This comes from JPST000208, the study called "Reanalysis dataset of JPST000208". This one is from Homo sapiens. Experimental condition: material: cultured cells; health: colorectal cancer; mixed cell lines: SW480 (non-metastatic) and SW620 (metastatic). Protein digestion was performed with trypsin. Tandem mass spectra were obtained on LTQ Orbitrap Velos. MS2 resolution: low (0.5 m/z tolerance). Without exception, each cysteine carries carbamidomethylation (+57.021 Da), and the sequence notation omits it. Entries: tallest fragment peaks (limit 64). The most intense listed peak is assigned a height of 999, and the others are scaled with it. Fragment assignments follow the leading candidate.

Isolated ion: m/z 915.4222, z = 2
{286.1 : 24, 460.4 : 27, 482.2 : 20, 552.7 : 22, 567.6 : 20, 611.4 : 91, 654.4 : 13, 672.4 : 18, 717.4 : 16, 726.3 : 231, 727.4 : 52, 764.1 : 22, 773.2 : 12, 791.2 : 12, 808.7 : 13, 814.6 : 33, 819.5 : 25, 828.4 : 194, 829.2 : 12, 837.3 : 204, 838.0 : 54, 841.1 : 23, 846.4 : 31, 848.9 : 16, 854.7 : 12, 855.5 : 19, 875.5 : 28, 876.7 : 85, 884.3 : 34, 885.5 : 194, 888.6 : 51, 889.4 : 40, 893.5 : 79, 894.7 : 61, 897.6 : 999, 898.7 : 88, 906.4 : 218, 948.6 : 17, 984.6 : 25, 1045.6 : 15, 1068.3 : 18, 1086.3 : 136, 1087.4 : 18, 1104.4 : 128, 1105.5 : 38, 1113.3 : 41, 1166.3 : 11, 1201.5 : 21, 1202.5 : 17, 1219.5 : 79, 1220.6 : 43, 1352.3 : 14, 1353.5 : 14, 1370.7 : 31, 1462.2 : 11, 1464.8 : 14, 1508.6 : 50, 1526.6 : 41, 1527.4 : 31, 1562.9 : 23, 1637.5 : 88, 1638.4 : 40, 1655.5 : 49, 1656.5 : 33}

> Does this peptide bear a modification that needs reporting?
Yes; cyclisation to pyroglutamate on the N-terminus.

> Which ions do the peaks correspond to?
717.4	y5
846.4	y6
1104.4	y8
552.7	y8^2
1219.5	y9
611.4	b5
726.3	b6
1113.3	b9
1526.6	b12
1655.5	b13
286.1	y2-18
1086.3	y8-18
1201.5	y9-18
837.3	b7-18
1508.6	b12-18
1637.5	b13-18
828.4	b13^2 or y6-18
906.4	precursor-18^2
727.4	b6 iso1
1105.5	y8 iso1
1202.5	y9-18 iso1
1220.6	y9 iso1
1527.4	b12 iso1
1638.4	b13-18 iso1
1656.5	b13 iso1

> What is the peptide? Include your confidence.
(pyro)-QRTLEDEEEQERER
Certainty: almost certain

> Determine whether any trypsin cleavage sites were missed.
Total missed: 2 (after R2 and R12).